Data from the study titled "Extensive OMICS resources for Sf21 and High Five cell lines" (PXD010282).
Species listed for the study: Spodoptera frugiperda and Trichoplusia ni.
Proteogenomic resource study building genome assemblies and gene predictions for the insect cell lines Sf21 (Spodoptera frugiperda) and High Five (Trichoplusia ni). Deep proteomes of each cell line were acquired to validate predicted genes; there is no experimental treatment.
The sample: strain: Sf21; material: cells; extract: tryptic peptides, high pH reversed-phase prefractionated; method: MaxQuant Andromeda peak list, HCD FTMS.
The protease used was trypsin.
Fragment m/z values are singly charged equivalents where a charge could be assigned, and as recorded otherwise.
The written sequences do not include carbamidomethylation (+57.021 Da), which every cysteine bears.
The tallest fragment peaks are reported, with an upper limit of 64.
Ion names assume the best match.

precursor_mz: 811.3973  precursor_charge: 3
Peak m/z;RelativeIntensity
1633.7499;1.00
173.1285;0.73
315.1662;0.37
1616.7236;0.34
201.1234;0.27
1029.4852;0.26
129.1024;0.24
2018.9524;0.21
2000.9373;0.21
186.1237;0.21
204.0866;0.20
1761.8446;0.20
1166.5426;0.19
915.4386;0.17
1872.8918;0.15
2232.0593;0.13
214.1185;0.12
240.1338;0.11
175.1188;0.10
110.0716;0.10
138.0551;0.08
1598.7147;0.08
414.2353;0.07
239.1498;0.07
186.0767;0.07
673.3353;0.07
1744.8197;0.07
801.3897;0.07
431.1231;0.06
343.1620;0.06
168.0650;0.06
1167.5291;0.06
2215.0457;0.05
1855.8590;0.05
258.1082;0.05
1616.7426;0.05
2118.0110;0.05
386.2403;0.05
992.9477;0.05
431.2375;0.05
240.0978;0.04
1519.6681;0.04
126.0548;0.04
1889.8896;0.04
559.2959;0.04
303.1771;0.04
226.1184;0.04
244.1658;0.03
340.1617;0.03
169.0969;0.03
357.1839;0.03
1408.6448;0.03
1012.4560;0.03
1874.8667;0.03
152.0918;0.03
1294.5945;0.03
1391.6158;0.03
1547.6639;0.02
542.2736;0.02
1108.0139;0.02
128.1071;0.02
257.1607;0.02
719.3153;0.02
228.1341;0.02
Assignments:
175.1188  y1
303.1771  y2
152.0918  y2^2
431.2375  y3
559.2959  y4
673.3353  y5
801.3897  y6
915.4386  y7
1029.4852  y8
1166.5426  y9
1294.5945  y10
1408.6448  y11
1633.7499  y13
1761.8446  y14
1889.8896  y15
2018.9524  y16
2118.0110  y17
2232.0593  y18
201.1234  b2
315.1662  b3
414.2353  b4
542.2736  y4-17
1012.4560  y8-17
1391.6158  y11-17
1519.6681  y12-17
1616.7236  y13-17
1744.8197  y14-17
1872.8918  y15-17
2000.9373  y16-18
2215.0457  y18-17
1108.0139  y18-17^2
1855.8590  b16-18
173.1285  a2
386.2403  a4
186.1237  NV-28 internal
214.1185  NV internal
226.1184  PQ internal
228.1341  IN internal
240.0978  EQ-18 internal
257.1607  QK internal
258.1082  EQ internal
340.1617  PQN internal
343.1620  NVE internal
110.0716  Imm-H
Leading candidate: SINVEQKPQNQHNNQNQQQR - high, 99%
PTMs: none | Formula: C97H158N38O36 | Calculated monoisotopic mass: 2431.1701 Da | Precursor mass error: -0.0 ppm | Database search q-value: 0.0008 | Order not fixed by the main ion series: S1-I2, P8-Q9